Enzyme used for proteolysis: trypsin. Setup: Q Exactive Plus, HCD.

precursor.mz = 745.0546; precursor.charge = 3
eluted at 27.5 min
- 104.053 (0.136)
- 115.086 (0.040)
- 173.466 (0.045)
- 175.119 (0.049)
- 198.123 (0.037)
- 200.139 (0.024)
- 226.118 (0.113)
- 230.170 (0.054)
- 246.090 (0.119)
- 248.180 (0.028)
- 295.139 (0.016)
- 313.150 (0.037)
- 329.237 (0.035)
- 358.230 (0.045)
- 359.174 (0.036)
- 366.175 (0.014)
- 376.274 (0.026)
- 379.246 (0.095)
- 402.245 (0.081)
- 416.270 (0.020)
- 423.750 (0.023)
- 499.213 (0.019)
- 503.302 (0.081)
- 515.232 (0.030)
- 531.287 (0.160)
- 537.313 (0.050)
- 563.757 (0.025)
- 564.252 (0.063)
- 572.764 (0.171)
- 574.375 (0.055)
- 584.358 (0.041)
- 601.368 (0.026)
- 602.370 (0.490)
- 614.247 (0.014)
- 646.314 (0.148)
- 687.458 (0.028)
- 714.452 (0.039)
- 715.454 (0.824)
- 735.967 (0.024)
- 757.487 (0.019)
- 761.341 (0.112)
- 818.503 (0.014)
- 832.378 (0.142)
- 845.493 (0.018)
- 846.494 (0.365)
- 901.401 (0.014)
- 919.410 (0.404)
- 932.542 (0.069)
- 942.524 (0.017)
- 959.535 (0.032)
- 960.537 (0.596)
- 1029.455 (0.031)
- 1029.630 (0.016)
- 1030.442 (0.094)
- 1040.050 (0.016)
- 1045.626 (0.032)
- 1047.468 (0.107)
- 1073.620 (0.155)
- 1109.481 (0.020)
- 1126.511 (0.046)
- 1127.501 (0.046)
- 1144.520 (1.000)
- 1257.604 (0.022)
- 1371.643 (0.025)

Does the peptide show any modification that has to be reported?
Yes. To be listed: a TMT 6/10/11-plex tag on the N-terminus and oxidation on M6.

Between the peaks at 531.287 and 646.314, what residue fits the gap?
The match is aspartate (D): gap 115.027, residue mass 115.027.

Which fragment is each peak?
175.119 = y1, 402.245 = y4, 531.287 = y5, 646.314 = y6, 761.341 = y7, 832.378 = y8, 919.410 = y9, 1047.468 = y10, 1144.520 = y11, 572.764 = y11^2, 1257.604 = y12, 1371.643 = y13, 329.237 = b1, 416.270 = b2, 503.302 = b3, 602.370 = b4, 715.454 = b5, 901.401 = y9-H2O, 1029.455 = y10-H2O, 1030.442 = y10-NH3, 515.232 = y10-H2O^2, 1126.511 = y11-H2O, 1127.501 = y11-NH3, 563.757 = y11-H2O^2, 564.252 = y11-NH3^2, 584.358 = b4-H2O, 574.375 = a4, 687.458 = a5, 198.123 = PQ-CO internal, 226.118 = PQ internal, 295.139 = PQS-H2O internal, 313.150 = PQS internal, 499.213 = PQSAD internal, 104.053 = imm M, 230.170 = cleaved tag

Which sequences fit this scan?
[TMT6plex]-VSSVIM[Oxidation]NLPQSADDEGGLR
P(correct): 0.90
Competing matches: none found

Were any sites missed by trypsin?
No site was missed.

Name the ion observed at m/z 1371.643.
m/z 1371.643 is identified as y13, representing the last 13 residues (NLPQSADDEGGLR), charge 1+.